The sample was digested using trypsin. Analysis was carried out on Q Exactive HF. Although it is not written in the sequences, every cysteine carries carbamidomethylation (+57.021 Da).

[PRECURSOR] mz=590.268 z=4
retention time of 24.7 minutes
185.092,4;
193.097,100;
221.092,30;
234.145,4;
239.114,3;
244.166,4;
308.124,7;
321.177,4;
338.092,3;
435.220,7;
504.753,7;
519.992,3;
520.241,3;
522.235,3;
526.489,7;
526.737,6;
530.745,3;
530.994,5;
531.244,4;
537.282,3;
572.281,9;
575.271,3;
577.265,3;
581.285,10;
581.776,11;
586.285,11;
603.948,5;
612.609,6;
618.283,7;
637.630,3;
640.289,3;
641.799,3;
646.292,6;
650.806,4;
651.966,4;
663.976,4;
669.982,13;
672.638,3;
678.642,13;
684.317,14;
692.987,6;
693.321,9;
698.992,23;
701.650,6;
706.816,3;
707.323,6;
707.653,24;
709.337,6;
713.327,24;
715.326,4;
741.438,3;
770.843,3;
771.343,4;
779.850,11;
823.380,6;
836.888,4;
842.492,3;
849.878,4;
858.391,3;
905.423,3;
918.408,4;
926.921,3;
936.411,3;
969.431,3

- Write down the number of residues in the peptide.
  The peptide is 20 residues long.

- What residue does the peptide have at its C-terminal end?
  Lysine (K)

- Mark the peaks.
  {"y2": 234.145, "y3": 321.177, "y4": 435.220, "y5": 572.281, "y6": 709.337, "y7": 823.380, "y9^2": 504.753, "y10^2": 586.285, "y11^2": 650.806, "y12^2": 715.326, "y13^2": 779.850, "y14^2": 858.391, "y15^2": 926.921, "y15^3": 618.283, "y16^3": 651.966, "y17^3": 684.317, "y18^3": 713.327, "b2": 221.092, "b3": 308.124, "y11-H2O^2": 641.799, "y12-NH3^2": 706.816, "y13-H2O^2": 770.843, "y14-NH3^2": 849.878, "y15-NH3^2": 918.408, "a2": 193.097, "int. SP": 185.092, "int. TH": 239.114, "y13-H2O^2 iso1": 771.343}

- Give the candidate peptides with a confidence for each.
  GYSPTHR[Deamidated]EEEYGKNHHNSSK [very likely, 90%]

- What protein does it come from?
  Filaggrin (FLG, P20930), residues 163 to 182.

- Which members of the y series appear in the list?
  y2, y3, y4, y5, y6, y7, y9, y10, y11, y12, y13, y14, y15, y16, y17 and y18.

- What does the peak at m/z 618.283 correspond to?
  Assignment for m/z 618.283: y15^3, i.e. the last 15 residues (HREEEYGKNHHNSSK), charge 3+.